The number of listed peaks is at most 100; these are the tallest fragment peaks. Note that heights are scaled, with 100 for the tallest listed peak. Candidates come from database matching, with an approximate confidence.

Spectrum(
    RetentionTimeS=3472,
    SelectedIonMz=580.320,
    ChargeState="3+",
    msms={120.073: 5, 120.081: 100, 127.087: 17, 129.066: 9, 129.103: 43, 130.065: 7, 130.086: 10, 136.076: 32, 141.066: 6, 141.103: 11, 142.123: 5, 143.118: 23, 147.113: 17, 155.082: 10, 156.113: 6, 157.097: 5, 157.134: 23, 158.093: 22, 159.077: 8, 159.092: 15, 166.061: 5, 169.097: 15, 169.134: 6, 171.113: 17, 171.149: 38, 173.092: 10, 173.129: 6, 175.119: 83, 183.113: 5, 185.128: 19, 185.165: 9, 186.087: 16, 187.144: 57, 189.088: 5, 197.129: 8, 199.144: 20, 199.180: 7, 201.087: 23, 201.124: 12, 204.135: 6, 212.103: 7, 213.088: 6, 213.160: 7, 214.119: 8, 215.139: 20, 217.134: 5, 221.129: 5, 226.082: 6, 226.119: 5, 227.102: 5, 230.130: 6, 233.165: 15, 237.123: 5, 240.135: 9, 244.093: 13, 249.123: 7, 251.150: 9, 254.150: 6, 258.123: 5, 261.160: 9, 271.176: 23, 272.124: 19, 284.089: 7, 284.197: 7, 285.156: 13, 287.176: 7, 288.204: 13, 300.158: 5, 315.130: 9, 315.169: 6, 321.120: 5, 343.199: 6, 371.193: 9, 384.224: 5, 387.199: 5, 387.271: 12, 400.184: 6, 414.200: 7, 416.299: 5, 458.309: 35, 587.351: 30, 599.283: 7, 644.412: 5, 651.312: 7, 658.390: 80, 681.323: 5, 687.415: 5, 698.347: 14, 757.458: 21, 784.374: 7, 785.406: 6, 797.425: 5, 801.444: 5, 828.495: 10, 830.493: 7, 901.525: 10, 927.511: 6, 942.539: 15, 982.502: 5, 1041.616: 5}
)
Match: VVGQDQAVNAVAEAVLR (prob. 0.99)
Modified residues: none
Theoretical neutral mass: 1737.9373 Da
Matched intensity: 38%
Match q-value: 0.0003
Observed mass: 1737.938 Da
Order not fixed by the main ion series: G3-Q4, D5-A7
Explained peaks: 175.119 is y1; 658.390 is y6; 171.149 is a2; 458.309 is y4; 587.351 is y5; 271.176 is y2-17; 158.093 is y1-17; 757.458 is y7; 199.144 is b2; 272.124 is AEA internal; 942.539 is y9; 698.347 is b7; 285.156 is VGQ internal; 288.204 is y2; 387.271 is y3; 828.495 is y8; 315.130 is DQA internal; 371.193 is AVAE internal; 414.200 is DQAV internal; 284.197 is AVL internal; 400.184 is VGQD internal; 300.158 is VAE internal; 681.323 is b7-17; 982.502 is b10; 384.224 is b4; 1041.616 is y10

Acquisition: Proteins were cut into peptides with trypsin. Precursor fragmentation: HCD.